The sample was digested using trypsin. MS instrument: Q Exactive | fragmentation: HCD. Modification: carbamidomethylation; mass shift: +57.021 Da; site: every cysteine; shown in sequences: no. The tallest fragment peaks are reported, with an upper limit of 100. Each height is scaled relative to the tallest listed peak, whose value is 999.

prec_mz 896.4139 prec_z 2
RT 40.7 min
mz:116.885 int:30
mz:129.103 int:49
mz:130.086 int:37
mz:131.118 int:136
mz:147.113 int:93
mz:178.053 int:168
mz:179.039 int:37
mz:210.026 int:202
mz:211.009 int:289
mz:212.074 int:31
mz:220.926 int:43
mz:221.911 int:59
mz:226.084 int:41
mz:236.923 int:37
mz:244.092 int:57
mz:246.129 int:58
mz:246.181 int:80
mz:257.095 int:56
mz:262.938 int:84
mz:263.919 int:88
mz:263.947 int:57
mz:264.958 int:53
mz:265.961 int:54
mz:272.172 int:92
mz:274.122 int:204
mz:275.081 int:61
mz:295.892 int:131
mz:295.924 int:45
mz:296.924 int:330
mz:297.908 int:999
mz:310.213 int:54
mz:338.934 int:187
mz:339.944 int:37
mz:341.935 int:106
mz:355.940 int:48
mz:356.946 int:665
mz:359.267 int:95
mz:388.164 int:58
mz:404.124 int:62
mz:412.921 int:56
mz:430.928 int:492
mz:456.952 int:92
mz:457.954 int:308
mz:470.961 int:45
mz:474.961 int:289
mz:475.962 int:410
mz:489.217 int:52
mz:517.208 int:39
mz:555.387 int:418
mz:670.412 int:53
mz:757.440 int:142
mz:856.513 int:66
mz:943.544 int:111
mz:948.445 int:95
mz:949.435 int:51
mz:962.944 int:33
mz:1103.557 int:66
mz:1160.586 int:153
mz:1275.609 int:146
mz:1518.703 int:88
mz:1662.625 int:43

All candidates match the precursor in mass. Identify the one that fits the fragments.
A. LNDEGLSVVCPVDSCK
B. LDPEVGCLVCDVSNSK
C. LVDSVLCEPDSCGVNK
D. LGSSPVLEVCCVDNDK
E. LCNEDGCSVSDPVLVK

E; LCNEDGCSVSDPVLVK. b and y ions that find a matching peak: 1 for A, 1 for B, 1 for C, 1 for D and 15 for E.

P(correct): 0.99
Explained peaks: y1-H2O+ = 129.103, y1-NH3+ = 130.086, y1+ = 147.113, a2+ = 246.129, y2+ = 246.181, b2+ = 274.122, PVL internal = 310.213, y3+ = 359.267, b3+ = 388.164, CNE internal = 404.124, b4+ = 517.208, y5+ = 555.387, y6+ = 670.412, y7+ = 757.440, y8+ = 856.513, y9+ = 943.544, y10+ = 1103.557, y11+ = 1160.586, y12+ = 1275.609, y14+ = 1518.703